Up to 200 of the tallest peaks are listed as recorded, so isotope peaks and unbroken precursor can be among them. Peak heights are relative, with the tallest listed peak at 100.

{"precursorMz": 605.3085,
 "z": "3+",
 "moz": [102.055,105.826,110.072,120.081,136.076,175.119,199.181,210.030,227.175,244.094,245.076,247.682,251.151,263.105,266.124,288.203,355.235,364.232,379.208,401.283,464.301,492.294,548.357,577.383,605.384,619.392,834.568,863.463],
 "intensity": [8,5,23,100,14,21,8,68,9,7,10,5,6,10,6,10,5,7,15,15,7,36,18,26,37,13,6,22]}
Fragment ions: F immonium = 120.08, y7 = 863.46, y1 = 175.12, y4 = 548.36, y3 = 401.28, Y immonium = 136.08, y5 = 619.39, y2 = 288.20, internal FD = 263.11, internal DE = 245.08, internal IL = 227.18, E immonium = 102.06, internal IL-CO = 199.18, internal NE = 244.09
Sequence: LAYNENVFDEAFILR
Assignment confidence: probable, 90%
Molecular formula: C84H124N20O25; Monoisotopic mass: 1812.9046 Da; Bonds covered: 6 of 14; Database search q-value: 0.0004; Source protein: Surfactin synthase subunit 3 (srfAC, Q08787); Species: Bacillus subtilis; Neutral mass: 1812.904 Da

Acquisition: Sample organism: Bacillus subtilis subsp. subtilis str. 168. Sample details: strain: 168. Proteolytic enzyme: trypsin. Instrument | Q Exactive.